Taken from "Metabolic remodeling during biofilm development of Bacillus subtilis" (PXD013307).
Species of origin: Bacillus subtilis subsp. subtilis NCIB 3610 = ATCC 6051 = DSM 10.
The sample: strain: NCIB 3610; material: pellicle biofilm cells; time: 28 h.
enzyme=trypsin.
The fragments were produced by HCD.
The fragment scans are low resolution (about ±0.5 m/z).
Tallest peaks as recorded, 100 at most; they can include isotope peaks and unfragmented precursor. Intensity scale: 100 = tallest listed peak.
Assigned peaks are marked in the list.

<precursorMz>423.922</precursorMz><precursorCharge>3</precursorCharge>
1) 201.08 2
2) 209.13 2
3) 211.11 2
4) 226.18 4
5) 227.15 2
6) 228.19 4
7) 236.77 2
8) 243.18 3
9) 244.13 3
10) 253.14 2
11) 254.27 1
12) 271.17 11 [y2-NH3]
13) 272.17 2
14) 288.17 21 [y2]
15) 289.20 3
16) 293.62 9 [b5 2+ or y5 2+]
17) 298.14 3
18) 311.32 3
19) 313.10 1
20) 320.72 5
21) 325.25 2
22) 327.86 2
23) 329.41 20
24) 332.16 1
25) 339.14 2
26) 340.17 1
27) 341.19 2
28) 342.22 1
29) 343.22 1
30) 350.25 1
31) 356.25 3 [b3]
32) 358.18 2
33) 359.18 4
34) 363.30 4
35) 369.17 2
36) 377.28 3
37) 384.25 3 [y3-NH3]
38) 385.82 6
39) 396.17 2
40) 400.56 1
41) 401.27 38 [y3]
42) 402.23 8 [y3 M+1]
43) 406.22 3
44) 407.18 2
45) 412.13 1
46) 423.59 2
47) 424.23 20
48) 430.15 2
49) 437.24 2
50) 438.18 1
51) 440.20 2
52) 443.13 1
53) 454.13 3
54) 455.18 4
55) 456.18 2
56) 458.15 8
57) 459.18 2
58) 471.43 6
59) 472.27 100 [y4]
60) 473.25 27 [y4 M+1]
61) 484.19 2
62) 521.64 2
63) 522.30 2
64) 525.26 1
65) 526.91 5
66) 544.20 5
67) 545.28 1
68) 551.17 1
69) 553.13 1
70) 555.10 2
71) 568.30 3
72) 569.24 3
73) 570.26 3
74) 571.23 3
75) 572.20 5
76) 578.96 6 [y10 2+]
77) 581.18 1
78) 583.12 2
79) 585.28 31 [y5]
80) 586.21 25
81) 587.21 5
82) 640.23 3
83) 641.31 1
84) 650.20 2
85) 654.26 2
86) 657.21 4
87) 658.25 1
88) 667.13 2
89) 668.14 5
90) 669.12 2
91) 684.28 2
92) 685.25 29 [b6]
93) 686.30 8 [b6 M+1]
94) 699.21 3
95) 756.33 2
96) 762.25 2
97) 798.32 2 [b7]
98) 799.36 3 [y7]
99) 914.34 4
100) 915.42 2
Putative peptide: LNKDDVLAILR
Posterior probability: 99%
PTMs: none
Formula: C56H100N16O17
Bond coverage: 7 of 10
Source protein: Probable NADH-dependent butanol dehydrogenase 2 (yugK, O05240)
Taxon: Bacillus subtilis
Observed mass: 1268.744 Da
Order taken from the database: N2-K3, D5-V6, L10-R11